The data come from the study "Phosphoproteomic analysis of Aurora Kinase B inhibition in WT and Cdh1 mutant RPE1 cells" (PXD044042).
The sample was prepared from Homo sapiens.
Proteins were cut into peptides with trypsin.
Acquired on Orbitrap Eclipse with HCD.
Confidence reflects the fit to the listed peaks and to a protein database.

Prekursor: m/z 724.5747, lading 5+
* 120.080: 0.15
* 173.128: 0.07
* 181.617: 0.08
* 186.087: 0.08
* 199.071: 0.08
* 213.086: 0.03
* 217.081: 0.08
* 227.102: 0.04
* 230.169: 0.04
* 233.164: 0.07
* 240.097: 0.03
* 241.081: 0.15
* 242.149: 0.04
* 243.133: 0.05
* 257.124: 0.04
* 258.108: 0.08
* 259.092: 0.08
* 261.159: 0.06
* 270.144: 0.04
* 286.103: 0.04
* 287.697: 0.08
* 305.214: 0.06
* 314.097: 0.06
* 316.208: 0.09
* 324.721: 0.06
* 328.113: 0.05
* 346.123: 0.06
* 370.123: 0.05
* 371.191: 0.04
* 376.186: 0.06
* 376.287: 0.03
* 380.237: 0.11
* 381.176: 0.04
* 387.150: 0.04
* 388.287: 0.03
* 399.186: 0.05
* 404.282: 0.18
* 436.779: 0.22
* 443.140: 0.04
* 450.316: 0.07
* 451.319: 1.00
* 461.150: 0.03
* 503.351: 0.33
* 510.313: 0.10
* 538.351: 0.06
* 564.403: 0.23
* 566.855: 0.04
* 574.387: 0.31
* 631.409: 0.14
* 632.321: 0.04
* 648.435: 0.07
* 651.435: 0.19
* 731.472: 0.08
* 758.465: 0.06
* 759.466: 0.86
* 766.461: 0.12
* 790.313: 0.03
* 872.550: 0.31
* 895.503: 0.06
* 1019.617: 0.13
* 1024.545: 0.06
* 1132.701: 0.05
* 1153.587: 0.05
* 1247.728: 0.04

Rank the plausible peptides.
* [+304.2071]-VVAGQIFLDSEESELESSIQEEEDSLK[+304.2071] (99%)

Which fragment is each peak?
{"451.319": "y1 +K[+304.2071]", "564.403": "y2 +L", "651.435": "y3 +S", "766.461": "y4 +D", "895.503": "y5 +E", "1024.545": "y6 +E", "1153.587": "y7 +E", "404.282": "b1 +[+304.2071]-V", "503.351": "b2 +V", "574.387": "b3 +A", "631.409": "b4 +G", "759.466": "b5 +Q", "872.550": "b6 +I", "1019.617": "b7 +F", "1132.701": "b8 +L", "1247.728": "b9 +D", "632.321": "y8-H2O^2", "376.287": "a1", "731.472": "a5", "186.087": "internal GQ", "199.071": "internal SE-H2O", "217.081": "internal SE", "233.164": "internal IF-CO", "240.097": "internal QE-H2O", "241.081": "internal EE-H2O", "242.149": "internal QI", "243.133": "internal EL", "257.124": "internal AGQ", "258.108": "internal QE", "259.092": "internal EE", "261.159": "internal IF", "328.113": "internal SEE-H2O", "346.123": "internal SEE", "371.191": "internal IQE", "376.186": "internal FLD", "387.150": "internal QEE", "461.150": "internal DSEE", "120.080": "imm F", "305.214": "cleaved tag"}

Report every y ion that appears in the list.
y1, y2, y3, y4, y5, y6 and y7.